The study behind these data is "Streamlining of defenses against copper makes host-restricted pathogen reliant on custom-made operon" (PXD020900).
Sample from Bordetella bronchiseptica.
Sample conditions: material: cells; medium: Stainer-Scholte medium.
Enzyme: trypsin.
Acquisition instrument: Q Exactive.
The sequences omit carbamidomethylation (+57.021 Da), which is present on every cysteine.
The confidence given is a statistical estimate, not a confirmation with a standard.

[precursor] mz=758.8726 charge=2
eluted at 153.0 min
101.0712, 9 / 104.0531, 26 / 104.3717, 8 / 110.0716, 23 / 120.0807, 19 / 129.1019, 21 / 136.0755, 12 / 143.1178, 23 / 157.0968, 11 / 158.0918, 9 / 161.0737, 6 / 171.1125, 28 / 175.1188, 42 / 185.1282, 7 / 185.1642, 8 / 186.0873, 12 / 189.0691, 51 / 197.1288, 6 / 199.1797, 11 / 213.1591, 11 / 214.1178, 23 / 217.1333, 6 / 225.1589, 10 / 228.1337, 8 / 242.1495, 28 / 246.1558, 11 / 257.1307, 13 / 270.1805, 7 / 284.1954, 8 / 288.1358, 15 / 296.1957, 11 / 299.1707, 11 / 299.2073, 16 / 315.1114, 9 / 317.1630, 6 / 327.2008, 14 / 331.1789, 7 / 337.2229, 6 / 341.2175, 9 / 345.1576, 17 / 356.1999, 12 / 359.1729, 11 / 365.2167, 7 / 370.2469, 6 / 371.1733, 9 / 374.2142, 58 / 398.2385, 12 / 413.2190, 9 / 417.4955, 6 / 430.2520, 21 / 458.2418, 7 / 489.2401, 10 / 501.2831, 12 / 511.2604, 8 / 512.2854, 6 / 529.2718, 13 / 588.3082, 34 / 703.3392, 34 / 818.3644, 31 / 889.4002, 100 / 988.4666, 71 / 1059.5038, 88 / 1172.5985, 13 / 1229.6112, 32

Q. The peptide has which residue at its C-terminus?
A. R = arginine.

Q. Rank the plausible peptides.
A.
- MGVGLAVADDVDQAR: 99%

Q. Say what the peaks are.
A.
101.0712: imm(Q)
104.0531: imm(M)
129.1019: GV-CO internal
143.1178: GL-CO internal
157.0968: GV internal
158.0918: y(1)-NH3
161.0737: a(2)
171.1125: GL internal
175.1188: y(1)
185.1282: LA internal
189.0691: b(2)
214.1178: GVG internal
242.1495: GLA internal
246.1558: y(2)
270.1805: VGL internal
284.1954: LAV internal
288.1358: b(3)
317.1630: a(4)
327.2008: GVGL internal
341.2175: VGLA internal
345.1576: b(4)
374.2142: y(3)
458.2418: b(5)
489.2401: y(4)
588.3082: y(5)
703.3392: y(6)
818.3644: y(7)
889.4002: y(8)
988.4666: y(9)
1059.5038: y(10)
1172.5985: y(11)
1229.6112: y(12)

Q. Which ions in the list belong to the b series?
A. b2, b3, b4 and b5.

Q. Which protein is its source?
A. Formate-dependent phosphoribosylglycinamide formyltransferase (purT, Q7WEY0), residues 376 to 390.